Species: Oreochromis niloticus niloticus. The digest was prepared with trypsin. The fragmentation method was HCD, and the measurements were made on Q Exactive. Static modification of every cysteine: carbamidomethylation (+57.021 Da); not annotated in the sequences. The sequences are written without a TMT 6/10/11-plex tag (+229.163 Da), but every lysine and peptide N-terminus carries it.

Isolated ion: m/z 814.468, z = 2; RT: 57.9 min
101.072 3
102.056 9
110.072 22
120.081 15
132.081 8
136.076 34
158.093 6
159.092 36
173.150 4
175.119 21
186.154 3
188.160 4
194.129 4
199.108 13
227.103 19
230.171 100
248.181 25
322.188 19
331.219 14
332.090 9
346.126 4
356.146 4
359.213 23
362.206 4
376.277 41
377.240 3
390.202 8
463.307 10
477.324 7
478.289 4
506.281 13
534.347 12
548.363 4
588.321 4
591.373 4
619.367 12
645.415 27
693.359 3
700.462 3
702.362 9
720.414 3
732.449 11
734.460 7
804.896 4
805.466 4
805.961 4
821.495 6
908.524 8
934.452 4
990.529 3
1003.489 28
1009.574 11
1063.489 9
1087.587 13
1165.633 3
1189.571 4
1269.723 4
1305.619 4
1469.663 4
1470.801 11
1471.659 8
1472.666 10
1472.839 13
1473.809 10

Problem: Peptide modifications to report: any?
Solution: The answer is no.

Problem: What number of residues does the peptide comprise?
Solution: Residue count: 11.

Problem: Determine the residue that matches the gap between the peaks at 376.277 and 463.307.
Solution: That is a gap of 87.030, so it matches serine (S) (residue mass 87.032).

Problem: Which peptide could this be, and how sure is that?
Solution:
1) EFLTSSSLASK - near certain, 99%

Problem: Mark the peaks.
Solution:
ion	m/z
imm. E	102.06
imm. F	120.08
whole tag	230.17
a1	331.22
b1	359.21
internal FLT	362.21
y1	376.28
y2	463.31
a2	478.29
b2	506.28
y3	534.35
a3	591.37
b3	619.37
b4	720.41
y5	734.46
p-H2O(2+)	805.47
p-NH3(2+)	805.96
y6	821.50
y7	908.52
y8	1009.57
b9	1165.63
y10	1269.72
Probably mixed in: CQSLSEELEFR (2+, m/z 813.90): y1 175.12, y2 322.19, y5 693.36, b6 934.45, b7 1063.49, b9 1305.62